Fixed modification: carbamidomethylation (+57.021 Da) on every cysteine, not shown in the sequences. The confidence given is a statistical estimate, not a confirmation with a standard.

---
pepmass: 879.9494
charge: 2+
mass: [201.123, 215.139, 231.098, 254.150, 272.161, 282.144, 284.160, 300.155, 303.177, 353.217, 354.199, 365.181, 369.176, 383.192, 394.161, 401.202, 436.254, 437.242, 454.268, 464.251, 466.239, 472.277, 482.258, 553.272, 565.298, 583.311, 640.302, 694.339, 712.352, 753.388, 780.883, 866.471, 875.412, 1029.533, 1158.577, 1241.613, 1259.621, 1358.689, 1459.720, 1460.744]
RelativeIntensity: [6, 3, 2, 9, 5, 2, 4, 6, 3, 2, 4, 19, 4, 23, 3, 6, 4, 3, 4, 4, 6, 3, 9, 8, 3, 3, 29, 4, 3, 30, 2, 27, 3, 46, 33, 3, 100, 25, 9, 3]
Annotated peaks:
y3 +GAR: 303.177
y4 +Y: 466.239
y5 +S: 553.272
y6 +S: 640.302
y7 +I: 753.388
y8 +I: 866.471
y9 +Y: 1029.533
y10 +E: 1158.577
y11 +T: 1259.621
y12 +V: 1358.689
b3 +EGL: 300.155
b4 +T: 401.202
y11-18: 1241.613
b3-18: 282.144
b4-18: 383.192
b5-18: 482.258
b6-18: 583.311
b7-18: 712.352
b8-18: 875.412
a3: 272.161
int TV: 201.123
int LT: 215.139
int TE: 231.098
int TEY: 394.161
Matches:
#1 EGLTVTEYIISSYGAR - high
PTMs: none
Chemical formula: C78H123N19O27
Calculated monoisotopic mass: 1757.8836 Da
Explained intensity: 83%
Bond coverage: 11 of 15
Residues the ladder does not order: E1-L3, G14-R16

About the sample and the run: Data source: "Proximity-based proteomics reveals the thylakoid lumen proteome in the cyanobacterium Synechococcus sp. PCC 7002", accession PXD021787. Species in the dataset: Synechococcus sp. and Picosynechococcus sp. PCC 7002. Conditions of this sample: strain: PCC 7002; material: cells; medium: A+ medium, 37 °C, continuous light; treatment: biotin-phenol 2.5 mM 30 min then H2O2 10 mM 1 min (APEX2 labelling); extract: streptavidin enrichment of biotinylated proteins, on-bead trypsin digest. Proteolysis was carried out with trypsin. Data were collected on Q Exactive HF-X. Note that fragments of known charge are reported as if singly charged.